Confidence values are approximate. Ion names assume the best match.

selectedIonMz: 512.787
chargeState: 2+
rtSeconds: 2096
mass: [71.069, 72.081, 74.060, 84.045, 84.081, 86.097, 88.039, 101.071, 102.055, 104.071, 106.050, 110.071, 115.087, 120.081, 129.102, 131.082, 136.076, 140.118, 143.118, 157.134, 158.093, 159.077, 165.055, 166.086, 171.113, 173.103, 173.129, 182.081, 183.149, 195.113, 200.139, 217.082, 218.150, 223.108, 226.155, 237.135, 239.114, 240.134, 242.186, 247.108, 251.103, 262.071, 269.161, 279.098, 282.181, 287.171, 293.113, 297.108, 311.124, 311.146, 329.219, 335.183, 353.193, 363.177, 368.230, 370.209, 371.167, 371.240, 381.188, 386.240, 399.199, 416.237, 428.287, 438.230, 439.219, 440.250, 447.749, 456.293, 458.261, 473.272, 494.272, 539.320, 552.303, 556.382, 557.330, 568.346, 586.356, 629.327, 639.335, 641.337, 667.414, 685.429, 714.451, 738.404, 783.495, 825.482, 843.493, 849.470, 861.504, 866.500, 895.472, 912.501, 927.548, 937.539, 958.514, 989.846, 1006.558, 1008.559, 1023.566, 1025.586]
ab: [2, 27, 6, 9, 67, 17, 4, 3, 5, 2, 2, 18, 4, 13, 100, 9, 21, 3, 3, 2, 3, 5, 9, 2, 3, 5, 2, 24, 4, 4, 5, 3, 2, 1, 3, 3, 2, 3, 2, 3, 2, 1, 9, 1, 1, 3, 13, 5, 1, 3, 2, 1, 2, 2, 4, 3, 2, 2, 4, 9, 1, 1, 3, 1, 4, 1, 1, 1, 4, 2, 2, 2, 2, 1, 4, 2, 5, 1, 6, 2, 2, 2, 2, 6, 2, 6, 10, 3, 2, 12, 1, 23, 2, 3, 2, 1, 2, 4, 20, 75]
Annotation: imm V 72.081, imm E-H2O 84.045, imm K-NH3 84.081, imm L/I 86.097, imm E 102.055, a2 131.082, imm Y 136.076, b2 159.077, y1 182.081, b3-H2O 269.161, b3 287.171, y2-H2O 293.113, y2 311.124, int(SLK) 329.219, b4-H2O 368.230, b4 386.240, int(KVSL) 428.287, y3 439.219, int(SLKE) 458.261, b5 473.272, y4 552.303, b6-H2O 568.346, b6 586.356, y5 639.335, b7 714.451, y6 738.404, b8-H2O 825.482, b8 843.493, y7-NH3 849.470, y7 866.500, y8 937.539
Best match: SAKVSLKEY (0.99)
Chemical formula: C46H77N11O15
Calculated mass: 1023.5601 Da
Share of listed intensity explained: 42%
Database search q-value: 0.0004
Protein match: Cyclin-T1 (CCNT1, O60563)
Observed mass: 1023.559 Da
Order taken from the database: none

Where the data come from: The study covers Homo sapiens and Human immunodeficiency virus 1. Conditions of this sample: strain: CD4.221-C*12:02; material: B lymphoblastoid cells; treatment: HIV-1 NL4-3 PolV472A infection; genotype: virus Pol V472A mutant; time: 3 days post infection; extract: HLA class I peptides (W6/32 immunoprecipitation); fraction: even fraction pool. The peptides were analyzed without enzymatic digestion. Source instrument: Q Exactive HF.